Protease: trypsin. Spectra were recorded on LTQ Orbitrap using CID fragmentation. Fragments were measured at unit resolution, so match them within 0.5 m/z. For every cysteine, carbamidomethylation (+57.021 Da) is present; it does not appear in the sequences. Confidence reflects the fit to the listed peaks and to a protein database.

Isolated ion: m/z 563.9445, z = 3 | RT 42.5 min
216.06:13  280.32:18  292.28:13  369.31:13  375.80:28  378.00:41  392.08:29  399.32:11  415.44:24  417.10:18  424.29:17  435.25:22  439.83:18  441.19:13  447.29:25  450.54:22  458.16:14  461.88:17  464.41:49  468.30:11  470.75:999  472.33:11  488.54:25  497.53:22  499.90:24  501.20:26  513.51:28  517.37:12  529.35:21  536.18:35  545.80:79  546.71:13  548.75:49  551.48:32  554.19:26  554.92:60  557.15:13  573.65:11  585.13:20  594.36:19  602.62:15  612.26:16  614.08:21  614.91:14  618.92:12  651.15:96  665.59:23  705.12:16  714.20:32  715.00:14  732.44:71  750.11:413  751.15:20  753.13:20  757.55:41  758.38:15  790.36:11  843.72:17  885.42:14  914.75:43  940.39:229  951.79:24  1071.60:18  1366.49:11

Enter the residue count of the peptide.
15 amino acid residues.

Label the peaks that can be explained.
| m/z | ion |
|---|---|
| 375.80 | b7^2 |
| 470.75 | y8^2 |
| 548.75 | y10^2 |
| 651.15 | b6 |
| 714.20 | y6 |
| 732.44 | b7-18 |
| 750.11 | b7 |
| 751.15 | b7 M+1 |
| 940.39 | y8 |

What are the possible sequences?
LADFFGVPEYSMSVK, probability 0.99

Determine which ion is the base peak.
m/z 470.75, ion y8^2, the last 8 residues (PEYSMSVK), charge 2+.

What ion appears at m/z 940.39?
m/z 940.39 is y8: the last 8 residues (PEYSMSVK), charge 1+.

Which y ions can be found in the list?
y6, y8 and y10.